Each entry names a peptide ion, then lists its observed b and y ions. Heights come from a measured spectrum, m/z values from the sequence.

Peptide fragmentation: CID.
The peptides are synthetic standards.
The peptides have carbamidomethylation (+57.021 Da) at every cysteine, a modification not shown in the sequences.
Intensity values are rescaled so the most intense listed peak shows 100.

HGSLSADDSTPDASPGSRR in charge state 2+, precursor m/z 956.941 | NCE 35
1738.7627 [4%] "b18"
1431.6459 [1%] "y14"
1360.6088 [2%] "y13"
1341.5553 [4%] "b14"
1254.5233 [4%] "b13"
1245.5818 [44%] "y12"
1183.4862 [90%] "b12"
1130.5549 [66%] "y11"
1068.4592 [3%] "b11"
1043.5228 [2%] "y10"
971.4065 [7%] "b10"
942.4752 [26%] "y9"
888.4114 [10%] "y18(2+)"
870.3588 [10%] "b9"
869.8850 [10%] "b18(2+)"
845.4224 [2%] "y8"
816.3846 [6%] "y16(2+)"
791.8344 [3%] "b17(2+)"
783.3268 [100%] "b8"
759.8426 [2%] "y15(2+)"
748.3184 [1%] "b16(2+)"
730.3954 [92%] "y7"
680.8080 [5%] "y13(2+)"
671.2813 [2%] "b14(2+)"
668.2998 [60%] "b7"
659.3583 [6%] "y6"
623.2946 [5%] "y12(2+)"
592.2467 [1%] "b12(2+)"
572.3263 [5%] "y5"
565.7811 [7%] "y11(2+)"
553.2729 [2%] "b6"
522.2651 [1%] "y10(2+)"
486.2069 [1%] "b10(2+)"
482.2358 [1%] "b5"
475.2736 [1%] "y4"
418.2521 [1%] "y3"
395.2037 [4%] "b4"
331.2201 [2%] "y2"
282.1197 [2%] "b3"

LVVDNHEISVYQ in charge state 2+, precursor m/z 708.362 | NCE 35
1269.6473 [52%] "b11"
1203.5641 [7%] "y10"
1106.5841 [100%] "b10"
1104.4956 [5%] "y9"
1007.5156 [13%] "b9"
989.4687 [5%] "y8"
920.4836 [49%] "b8"
875.4258 [1%] "y7"
807.3995 [4%] "b7"
738.3668 [1%] "y6"
678.3569 [2%] "b6"
651.8199 [1%] "y11(2+)"
635.3273 [15%] "b11(2+)"
609.3243 [2%] "y5"
602.2856 [9%] "y10(2+)"
553.7957 [7%] "b10(2+)"
541.2980 [1%] "b5"
504.2614 [2%] "b9(2+)"
496.2402 [27%] "y4"
495.2380 [1%] "y8(2+)"
460.7455 [1%] "b8(2+)"
427.2551 [1%] "b4"
409.2082 [6%] "y3"
312.2282 [1%] "b3"
310.1397 [87%] "y2"
213.1598 [1%] "b2"

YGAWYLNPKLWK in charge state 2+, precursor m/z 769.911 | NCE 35
1392.7100 [40%] "b11"
1375.7521 [1%] "y11"
1318.7307 [2%] "y10"
1247.6935 [17%] "y9"
1206.6306 [28%] "b10"
1093.5465 [7%] "b9"
1061.6143 [100%] "y8"
898.5509 [90%] "y7"
868.3988 [15%] "b7"
785.4669 [67%] "y6"
754.3559 [39%] "b6"
696.8586 [6%] "b11(2+)"
688.3797 [28%] "y11(2+)"
671.4239 [80%] "y5"
659.8690 [22%] "y10(2+)"
641.2719 [20%] "b5"
624.3504 [61%] "y9(2+)"
603.8190 [2%] "b10(2+)"
574.3712 [6%] "y4"
547.2769 [3%] "b9(2+)"
531.3107 [4%] "y8(2+)"
478.2085 [21%] "b4"
446.2762 [17%] "y3"
393.2371 [1%] "y6(2+)"
333.1921 [21%] "y2"
292.1292 [15%] "b3"
221.0921 [4%] "b2"

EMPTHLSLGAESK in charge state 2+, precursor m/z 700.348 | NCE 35
1270.6460 [1%] "y12"
1253.5830 [1%] "b12"
1166.5510 [3%] "b11"
1139.6055 [6%] "y11"
1042.5527 [1%] "y10"
1037.5084 [1%] "b10"
966.4713 [1%] "b9"
941.5051 [3%] "y9"
909.4499 [1%] "b8"
804.4462 [6%] "y8"
796.3658 [1%] "b7"
709.3338 [1%] "b6"
691.3621 [100%] "y7"
635.8267 [8%] "y12(2+)"
627.2952 [1%] "b12(2+)"
604.3301 [2%] "y6"
596.2497 [1%] "b5"
583.7792 [1%] "b11(2+)"
570.3064 [39%] "y11(2+)"
521.7800 [1%] "y10(2+)"
519.2579 [1%] "b10(2+)"
491.2460 [4%] "y5"
483.7393 [1%] "b9(2+)"
471.2562 [3%] "y9(2+)"
459.1908 [1%] "b4"
455.2286 [1%] "b8(2+)"
434.2245 [1%] "y4"
363.1874 [1%] "y3"
358.1431 [1%] "b3"
355.1705 [1%] "b6(2+)"
346.1847 [1%] "y7(2+)"
261.0904 [1%] "b2"
234.1448 [2%] "y2"

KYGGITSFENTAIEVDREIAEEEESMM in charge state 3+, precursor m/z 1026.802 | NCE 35
1809.7881 [1%] "y15"
1725.8330 [1%] "b16"
1696.7041 [1%] "y14"
1610.8060 [1%] "b15"
1567.6615 [1%] "y13"
1511.7377 [1%] "b14"
1475.6521 [1%] "y26(2+)"
1468.5930 [1%] "y12"
1465.1741 [2%] "b26(2+)"
1399.6538 [35%] "b25(2+)"
1394.1204 [1%] "y25(2+)"
1382.6951 [3%] "b13"
1365.6096 [1%] "y24(2+)"
1356.1378 [39%] "b24(2+)"
1353.5660 [2%] "y11"
1337.0990 [1%] "y23(2+)"
1291.6165 [36%] "b23(2+)"
1280.5569 [3%] "y22(2+)"
1269.6110 [3%] "b12"
1230.0331 [1%] "y21(2+)"
1227.0952 [69%] "b22(2+)"
1198.5739 [3%] "b11"
1197.4650 [2%] "y10"
1186.5171 [1%] "y20(2+)"
1162.5739 [100%] "b21(2+)"
1112.9828 [2%] "y19(2+)"
1098.0526 [74%] "b20(2+)"
1068.4224 [2%] "y9"
1062.5341 [96%] "b19(2+)"
1048.4615 [2%] "y18(2+)"
1005.9920 [8%] "b18(2+)"
991.4401 [4%] "y17(2+)"
983.4833 [6%] "b9"
955.3383 [16%] "y8"
941.4707 [7%] "b17(2+)"
905.3977 [3%] "y15(2+)"
884.3012 [9%] "y7"
863.4202 [3%] "b16(2+)"
854.4407 [3%] "b8"
848.8557 [2%] "y14(2+)"
784.3344 [2%] "y13(2+)"
756.3724 [4%] "b14(2+)"
755.2586 [6%] "y6"
707.3723 [3%] "b7"
691.8512 [1%] "b13(2+)"
677.2867 [1%] "y11(2+)"
635.3091 [1%] "b12(2+)"
626.2160 [6%] "y5"
620.3402 [1%] "b6"
599.7906 [1%] "b11(2+)"
549.2667 [1%] "b10(2+)"
519.2925 [1%] "b5"
497.1734 [2%] "y4"
492.2453 [1%] "b9(2+)"
406.2085 [1%] "b4"
368.1308 [1%] "y3"
354.1898 [1%] "b7(2+)"
349.1870 [1%] "b3"
292.1656 [1%] "b2"

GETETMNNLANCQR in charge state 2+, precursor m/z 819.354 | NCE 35
1463.5890 [8%] "b13"
1451.6366 [1%] "y12"
1350.5889 [2%] "y11"
1335.5304 [6%] "b12"
1221.5463 [28%] "y10"
1175.4998 [16%] "b11"
1120.4987 [24%] "y9"
1061.4568 [26%] "b10"
990.4197 [38%] "b9"
989.4581 [61%] "y8"
877.3356 [8%] "b8"
875.4152 [31%] "y7"
790.8432 [1%] "y13(2+)"
763.2927 [8%] "b7"
761.3723 [32%] "y6"
726.3219 [23%] "y12(2+)"
675.7981 [6%] "y11(2+)"
649.2498 [31%] "b6"
648.2882 [86%] "y5"
611.2768 [5%] "y10(2+)"
577.2511 [100%] "y4"
518.2093 [5%] "b5"
495.2327 [1%] "y8(2+)"
463.2082 [43%] "y3"
417.1616 [3%] "b4"
303.1775 [8%] "y2"
288.1190 [2%] "b3"

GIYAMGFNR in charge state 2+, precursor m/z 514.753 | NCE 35
858.3927 [41%] "y7"
854.3865 [7%] "b8"
740.3436 [9%] "b7"
695.3293 [40%] "y6"
624.2922 [59%] "y5"
593.2752 [14%] "b6"
536.2537 [50%] "b5"
493.2518 [100%] "y4"
486.2420 [7%] "y8(2+)"
436.2303 [17%] "y3"
429.7000 [96%] "y7(2+)"
405.2133 [40%] "b4"
348.1683 [1%] "y6(2+)"
334.1761 [24%] "b3"
312.6497 [1%] "y5(2+)"
289.1619 [16%] "y2"
247.1295 [1%] "y4(2+)"
175.1190 [5%] "y1"
171.1128 [6%] "b2"

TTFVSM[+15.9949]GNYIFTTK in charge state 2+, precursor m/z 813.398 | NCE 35
1524.7402 [1%] "y13"
1479.6825 [2%] "b13"
1423.6926 [5%] "y12"
1378.6348 [4%] "b12"
1277.5870 [21%] "b11"
1276.6241 [24%] "y11"
1177.5558 [100%] "y10"
1130.5187 [16%] "b10"
1090.5238 [26%] "y9"
1017.4346 [8%] "b9"
943.4883 [48%] "y8"
886.4669 [8%] "y7"
854.3713 [2%] "b8"
772.4240 [14%] "y6"
762.8738 [4%] "y13(2+)"
740.3284 [2%] "b7"
712.3500 [83%] "y12(2+)"
683.3069 [5%] "b6"
638.8157 [8%] "y11(2+)"
609.3607 [19%] "y5"
589.2816 [14%] "y10(2+)"
545.7655 [1%] "y9(2+)"
536.2715 [3%] "b5"
496.2766 [41%] "y4"
472.2478 [1%] "y8(2+)"
449.2395 [11%] "b4"
350.1711 [11%] "b3"
349.2082 [15%] "y3"
248.1605 [3%] "y2"

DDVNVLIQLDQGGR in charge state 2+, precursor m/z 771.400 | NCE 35
1367.6802 [5%] "b13"
1311.7379 [2%] "y12"
1310.6587 [6%] "b12"
1253.6372 [17%] "b11"
1212.6696 [8%] "y11"
1125.5786 [13%] "b10"
1098.6266 [13%] "y10"
1010.5517 [40%] "b9"
999.5582 [100%] "y9"
897.4677 [16%] "b8"
886.4741 [63%] "y8"
773.3900 [1%] "y7"
656.3726 [46%] "y12(2+)"
656.3250 [46%] "b6"
645.3315 [40%] "y6"
606.8384 [3%] "y11(2+)"
543.2409 [47%] "b5"
532.2474 [49%] "y5"
500.2827 [1%] "y9(2+)"
444.1725 [9%] "b4"
443.7407 [9%] "y8(2+)"
417.2205 [27%] "y4"
387.1987 [1%] "y7(2+)"
330.1296 [4%] "b3"
289.1619 [11%] "y3"
232.1404 [1%] "y2"
231.0612 [1%] "b2"

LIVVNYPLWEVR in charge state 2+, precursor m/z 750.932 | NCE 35
1387.7732 [1%] "y11"
1326.7456 [5%] "b11"
1274.6892 [20%] "y10"
1227.6772 [5%] "b10"
1175.6207 [37%] "y9"
1098.6346 [9%] "b9"
1076.5524 [66%] "y8"
962.5094 [46%] "y7"
912.5553 [3%] "b8"
799.4713 [100%] "b7"
799.4461 [100%] "y6"
702.4185 [32%] "b6"
702.3933 [32%] "y5"
694.3903 [2%] "y11(2+)"
637.8482 [31%] "y10(2+)"
589.3093 [10%] "y4"
588.3140 [3%] "y9(2+)"
539.3552 [13%] "b5"
481.7584 [1%] "y7(2+)"
425.3122 [10%] "b4"
403.2299 [12%] "y3"
326.2438 [15%] "b3"
274.1874 [4%] "y2"
227.1754 [7%] "b2"

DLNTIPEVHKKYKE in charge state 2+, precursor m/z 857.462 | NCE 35
832.4676 [22%] "y6"
799.9487 [61%] "y13(2+)"
783.9355 [100%] "b13(2+)"
743.4066 [20%] "y12(2+)"
719.8881 [28%] "b12(2+)"
695.4086 [19%] "y5"
686.3852 [9%] "y11(2+)"
654.3457 [1%] "b6"
638.3564 [5%] "b11(2+)"
635.8613 [8%] "y10(2+)"
579.3193 [15%] "y9(2+)"
574.3090 [2%] "b10(2+)"
567.3137 [16%] "y4"
557.2930 [12%] "b5"
510.2614 [1%] "b9(2+)"
466.2716 [1%] "y7(2+)"
444.2089 [32%] "b4"
439.2187 [9%] "y3"
343.1612 [5%] "b3"
276.1554 [5%] "y2"

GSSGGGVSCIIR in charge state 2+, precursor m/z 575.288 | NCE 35
1005.5146 [2%] "y10"
975.4564 [12%] "b11"
918.4825 [12%] "y9"
862.3723 [13%] "b10"
861.4611 [19%] "y8"
804.4396 [23%] "y7"
749.2883 [2%] "b9"
747.4182 [17%] "y6"
648.3497 [100%] "y5"
589.2576 [4%] "b8"
561.3177 [20%] "y4"
546.7770 [17%] "y11(2+)"
503.2609 [39%] "y10(2+)"
502.2256 [21%] "b7"
459.7449 [8%] "y9(2+)"
431.2342 [2%] "y8(2+)"
403.1572 [4%] "b6"
401.2871 [8%] "y3"
374.2127 [1%] "y6(2+)"
346.1357 [4%] "b5"
289.1143 [3%] "b4"
288.2030 [11%] "y2"
232.0928 [1%] "b3"
175.1190 [6%] "y1"

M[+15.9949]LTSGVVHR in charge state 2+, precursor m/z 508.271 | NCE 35
868.4999 [6%] "y8"
841.4236 [14%] "b8"
755.4158 [100%] "y7"
704.3647 [6%] "b7"
654.3682 [63%] "y6"
605.2963 [6%] "b6"
567.3362 [27%] "y5"
510.3147 [1%] "y4"
449.2065 [4%] "b4"
434.7536 [4%] "y8(2+)"
421.2155 [1%] "b8(2+)"
411.2463 [29%] "y3"
378.2116 [13%] "y7(2+)"
362.1744 [14%] "b3"
327.6877 [2%] "y6(2+)"
312.1779 [21%] "y2"
284.1717 [1%] "y5(2+)"
261.1267 [42%] "b2"
175.1190 [10%] "y1"